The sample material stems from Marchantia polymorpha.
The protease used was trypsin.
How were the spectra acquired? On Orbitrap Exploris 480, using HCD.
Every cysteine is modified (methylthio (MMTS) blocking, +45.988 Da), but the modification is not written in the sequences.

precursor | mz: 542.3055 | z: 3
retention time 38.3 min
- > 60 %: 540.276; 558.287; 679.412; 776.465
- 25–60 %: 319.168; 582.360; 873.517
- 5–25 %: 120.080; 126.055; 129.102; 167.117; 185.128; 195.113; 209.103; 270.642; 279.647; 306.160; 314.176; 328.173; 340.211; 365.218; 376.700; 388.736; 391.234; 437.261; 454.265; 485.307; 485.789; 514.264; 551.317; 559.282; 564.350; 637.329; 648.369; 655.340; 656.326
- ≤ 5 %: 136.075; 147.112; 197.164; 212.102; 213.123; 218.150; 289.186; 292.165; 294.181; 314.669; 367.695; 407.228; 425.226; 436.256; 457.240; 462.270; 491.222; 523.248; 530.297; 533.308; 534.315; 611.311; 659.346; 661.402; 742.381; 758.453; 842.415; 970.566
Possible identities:
1. KQEATPPPPPPPVAAK | secure
PTMs: none | Elemental formula: C75H121N19O21 | Calculated mass: 1623.8984 Da | Precursor mass error: -2.3 ppm | Matched intensity: 81% | Bonds covered: 11 of 15 | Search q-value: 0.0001 | Measured neutral mass: 1623.895 Da | Order not fixed by the main ion series: K1-A4, P12-V13
Interpreted peaks:
b2-H2O 2+	120.080
y1-H2O	129.102
y1	147.112
PP-CO internal	167.117
PP internal	195.113
y2	218.150
b5-H2O 2+	270.642
b5 2+	279.647
y3	289.186
PPP internal	292.165
PPV internal	294.181
b6-H2O 2+	319.168
b6 2+	328.173
y7 2+	340.211
PPVA internal	365.218
b7-H2O 2+	367.695
b7 2+	376.700
y8 2+	388.736
PPPV internal	391.234
b8 2+	425.226
PPVAA internal	436.256
y9 2+	437.261
b4	457.240
PPPVA internal	462.270
y5	485.307
y10 2+	485.789
PPPVAA internal	533.308
y11 2+	534.315
b5-H2O	540.276
b5	558.287
y6	582.360
b6-H2O	637.329
b6	655.340
y7	679.412
y8	776.465
y9	873.517
y10	970.566